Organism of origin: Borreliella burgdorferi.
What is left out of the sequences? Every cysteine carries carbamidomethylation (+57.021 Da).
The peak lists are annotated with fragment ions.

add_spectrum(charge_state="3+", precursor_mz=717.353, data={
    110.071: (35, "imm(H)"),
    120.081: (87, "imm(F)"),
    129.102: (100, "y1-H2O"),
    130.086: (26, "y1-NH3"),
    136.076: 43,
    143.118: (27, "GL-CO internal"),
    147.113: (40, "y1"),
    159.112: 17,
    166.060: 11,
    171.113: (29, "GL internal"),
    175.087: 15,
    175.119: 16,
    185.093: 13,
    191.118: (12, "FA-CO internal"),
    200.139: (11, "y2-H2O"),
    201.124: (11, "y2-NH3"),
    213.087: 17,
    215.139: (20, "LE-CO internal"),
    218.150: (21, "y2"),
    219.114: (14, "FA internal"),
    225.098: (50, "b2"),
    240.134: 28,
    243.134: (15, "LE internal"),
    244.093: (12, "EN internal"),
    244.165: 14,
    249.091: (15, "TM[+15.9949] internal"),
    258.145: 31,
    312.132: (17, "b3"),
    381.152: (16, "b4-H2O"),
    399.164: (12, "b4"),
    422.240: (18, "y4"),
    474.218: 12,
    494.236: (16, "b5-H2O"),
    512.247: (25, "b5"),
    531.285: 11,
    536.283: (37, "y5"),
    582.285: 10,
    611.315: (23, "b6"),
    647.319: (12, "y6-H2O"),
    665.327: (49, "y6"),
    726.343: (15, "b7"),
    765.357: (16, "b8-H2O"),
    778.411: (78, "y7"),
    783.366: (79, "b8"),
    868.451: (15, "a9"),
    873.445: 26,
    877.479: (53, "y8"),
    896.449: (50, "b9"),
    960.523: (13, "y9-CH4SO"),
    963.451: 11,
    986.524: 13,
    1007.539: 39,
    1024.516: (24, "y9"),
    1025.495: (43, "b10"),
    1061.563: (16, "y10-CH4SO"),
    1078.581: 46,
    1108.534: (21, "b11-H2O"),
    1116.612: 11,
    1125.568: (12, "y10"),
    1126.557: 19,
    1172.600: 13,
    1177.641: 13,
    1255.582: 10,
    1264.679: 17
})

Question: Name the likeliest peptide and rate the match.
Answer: SHSSIVDGLETM[+15.9949]VLENGFAK, probability 0.99

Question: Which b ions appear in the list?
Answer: b2, b3, b4, b5, b6, b7, b8, b9 and b10.

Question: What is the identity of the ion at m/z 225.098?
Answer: That's b2 at m/z 225.098, in other words the first 2 residues (SH), charge 1+.

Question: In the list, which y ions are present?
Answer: y1, y2, y4, y5, y6, y7, y8, y9 and y10.